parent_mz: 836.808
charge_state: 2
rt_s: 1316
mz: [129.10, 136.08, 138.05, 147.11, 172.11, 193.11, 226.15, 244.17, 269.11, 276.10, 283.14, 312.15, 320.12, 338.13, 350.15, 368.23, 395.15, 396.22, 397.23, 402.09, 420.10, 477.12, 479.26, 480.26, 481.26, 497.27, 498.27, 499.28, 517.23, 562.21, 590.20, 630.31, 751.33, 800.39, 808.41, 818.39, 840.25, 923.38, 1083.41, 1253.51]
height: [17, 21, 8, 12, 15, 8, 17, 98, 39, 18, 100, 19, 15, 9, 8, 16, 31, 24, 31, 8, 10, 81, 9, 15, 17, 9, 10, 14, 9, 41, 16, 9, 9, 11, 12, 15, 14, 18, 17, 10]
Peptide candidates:
1. HMC(triox)GLC(cam)GDYNDDPK (90%)
Chemical formula: C65H97N19O27S3 | Calculated mass: 1671.5963 Da | Intensity explained: 48% | Species: Mus musculus | Precursor neutral mass: 1671.601 Da | Residues the ladder does not order: H1-M2, G7-D8, Y9-D12
Assignments:
* 147.11 = y1
* 244.17 = y2
* 751.33 = y6
* 923.38 = y8
* 1083.41 = y9
* 1253.51 = y11
* 269.11 = b2
* 420.10 = b3
* 477.12 = b4
* 590.20 = b5
* 129.10 = y1-18
* 226.15 = y2-18
* 402.09 = b3-18
* 562.21 = a5
* 136.08 = Imm-Y

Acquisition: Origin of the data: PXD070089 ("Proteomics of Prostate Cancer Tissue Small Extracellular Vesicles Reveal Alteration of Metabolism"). The specimen is from Mus musculus. Sample details: material: prostate tissue small extracellular vesicles; extract: ultracentrifugation with iodixanol density cushion. Cleaved with trypsin. The spectra come from Q Exactive HF, and fragmentation was by HCD.